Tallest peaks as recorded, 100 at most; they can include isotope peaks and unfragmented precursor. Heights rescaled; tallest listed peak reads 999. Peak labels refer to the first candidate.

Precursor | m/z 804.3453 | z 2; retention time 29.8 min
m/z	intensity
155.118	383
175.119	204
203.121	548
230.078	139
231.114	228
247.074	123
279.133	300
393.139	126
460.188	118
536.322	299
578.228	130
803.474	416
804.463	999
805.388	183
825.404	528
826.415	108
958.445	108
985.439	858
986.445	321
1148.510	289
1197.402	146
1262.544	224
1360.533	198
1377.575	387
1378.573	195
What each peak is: 985.439 = y8+ | 203.121 = a2+ | 825.404 = y7+ | 1377.575 = y11+ | 986.445 = y8+ isotope | 536.322 = y4+ | 1148.510 = y9+ | 231.114 = b2+ | 1262.544 = y10+ | 175.119 = y1+ | 1360.533 = y11-NH3+ | 1378.573 = y11+ isotope | 230.078 = DN internal | 393.139 = DNY internal | 247.074 = MD internal | 460.188 = b4+ | 826.415 = y7+ isotope
Peptide call: VMDNYC[+57.0215]SSDFTIR
How sure: very strong
Close rivals: none found
Monoisotopic mass: 1606.6756 Da | Explained intensity: 65% | Bond coverage: 7 of 12 | Measured neutral mass: 1606.676 Da

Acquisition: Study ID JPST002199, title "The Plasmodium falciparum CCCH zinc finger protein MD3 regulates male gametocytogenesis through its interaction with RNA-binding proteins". Protease used: trypsin. Note that fragmentation was by HCD.